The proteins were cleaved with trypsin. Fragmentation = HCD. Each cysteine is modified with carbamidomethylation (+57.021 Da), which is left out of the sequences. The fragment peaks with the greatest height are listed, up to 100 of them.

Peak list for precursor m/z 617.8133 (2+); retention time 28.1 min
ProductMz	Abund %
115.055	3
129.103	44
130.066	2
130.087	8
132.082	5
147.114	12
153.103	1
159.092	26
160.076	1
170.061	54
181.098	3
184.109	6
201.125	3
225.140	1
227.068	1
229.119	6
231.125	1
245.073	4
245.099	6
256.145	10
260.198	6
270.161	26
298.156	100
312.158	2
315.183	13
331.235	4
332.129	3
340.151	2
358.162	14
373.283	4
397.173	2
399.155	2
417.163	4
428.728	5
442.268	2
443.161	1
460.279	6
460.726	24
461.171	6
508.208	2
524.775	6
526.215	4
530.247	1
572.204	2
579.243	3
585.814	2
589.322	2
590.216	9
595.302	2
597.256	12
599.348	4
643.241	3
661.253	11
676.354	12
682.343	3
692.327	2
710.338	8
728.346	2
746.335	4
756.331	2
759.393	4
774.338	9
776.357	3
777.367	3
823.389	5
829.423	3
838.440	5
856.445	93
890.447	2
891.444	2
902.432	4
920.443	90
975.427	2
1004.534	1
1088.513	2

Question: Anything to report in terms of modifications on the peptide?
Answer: Yes, specifically oxidation on M4.

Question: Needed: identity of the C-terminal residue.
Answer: That is lysine (K).

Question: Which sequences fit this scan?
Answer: {"WKPM(ox)SEEAIK": 0.99}

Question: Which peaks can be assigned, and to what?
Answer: 298.156 is b2-NH3, 856.445 is y8-CH4SO, 920.443 is y8, 129.103 is y1-H2O, 159.092 is immonium W, 460.726 is y8 2+, 315.183 is b2, 676.354 is y6, 147.114 is y1, 661.253 is int PM(ox)SEEA, 590.216 is int PM(ox)SEE, 130.087 is y1-NH3, 260.198 is y2, 524.775 is y9 2+, 460.279 is y4, 461.171 is int PM(ox)SE, 428.728 is y8-CH4SO 2+, 823.389 is y7, 759.393 is y7-CH4SO, 331.235 is y3, 902.432 is y8-H2O, 417.163 is int SEEA, 332.129 is int PM(ox)S, 975.427 is b8, 589.322 is y5, 585.814 is parent-CH4SO 2+, 442.268 is y4-H2O, 1088.513 is b9

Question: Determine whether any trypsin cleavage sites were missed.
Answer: Missed sites: 0.

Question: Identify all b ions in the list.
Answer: b2, b8 and b9.